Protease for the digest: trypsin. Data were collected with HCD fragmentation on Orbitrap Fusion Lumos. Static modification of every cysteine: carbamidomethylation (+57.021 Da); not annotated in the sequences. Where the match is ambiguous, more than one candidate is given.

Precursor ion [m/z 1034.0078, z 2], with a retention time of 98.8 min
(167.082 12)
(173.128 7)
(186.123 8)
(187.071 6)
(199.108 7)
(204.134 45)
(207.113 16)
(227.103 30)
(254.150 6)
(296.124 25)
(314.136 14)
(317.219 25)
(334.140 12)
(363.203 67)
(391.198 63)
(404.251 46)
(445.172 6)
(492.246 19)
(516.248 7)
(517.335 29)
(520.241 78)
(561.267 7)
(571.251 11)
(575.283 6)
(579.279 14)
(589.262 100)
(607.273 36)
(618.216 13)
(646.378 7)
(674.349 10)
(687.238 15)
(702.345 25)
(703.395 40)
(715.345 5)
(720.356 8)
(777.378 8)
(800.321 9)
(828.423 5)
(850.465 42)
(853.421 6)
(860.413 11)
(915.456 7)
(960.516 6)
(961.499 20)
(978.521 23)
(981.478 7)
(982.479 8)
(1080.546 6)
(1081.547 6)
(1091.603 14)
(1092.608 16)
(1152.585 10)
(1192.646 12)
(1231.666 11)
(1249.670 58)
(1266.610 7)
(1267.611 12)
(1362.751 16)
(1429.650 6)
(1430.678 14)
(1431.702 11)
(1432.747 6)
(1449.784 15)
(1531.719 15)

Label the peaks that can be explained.
186.123 y2-H2O, 187.071 internal GE, 199.108 internal PE-CO, 204.134 y2, 207.113 b2-H2O, 227.103 internal PE, 296.124 internal PES-H2O, 314.136 internal PES, 317.219 y3, 334.140 internal FGE, 391.198 b4-H3PO4, 404.251 y4, 517.335 y5, 520.241 b5-H3PO4, 607.273 b6-H3PO4, 618.216 b5, 646.378 y6, 687.238 b6-H2O, 703.395 y7, 720.356 b7-H3PO4, 777.378 b8-H3PO4, 800.321 b7-H2O, 850.465 y8, 960.516 y9-H2O, 961.499 y9-NH3, 978.521 y9, 1091.603 y10, 1092.608 y10 isotope, 1192.646 y11, 1231.666 y12-H2O, 1249.670 y12, 1362.751 y13, 1432.747 y14-NH3, 1449.784 y14

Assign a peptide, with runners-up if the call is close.
[Gln->pyro-Glu]-QLS[Phospho]PESLGTLQFGELSLGK
Certainty: high
Apparently also in the isolation window: YTSALTYDAVQVMTEAFR/2 at m/z 1033.50, with 853.421 y7, 981.478 y8, 1080.546 y9, 1266.610 y11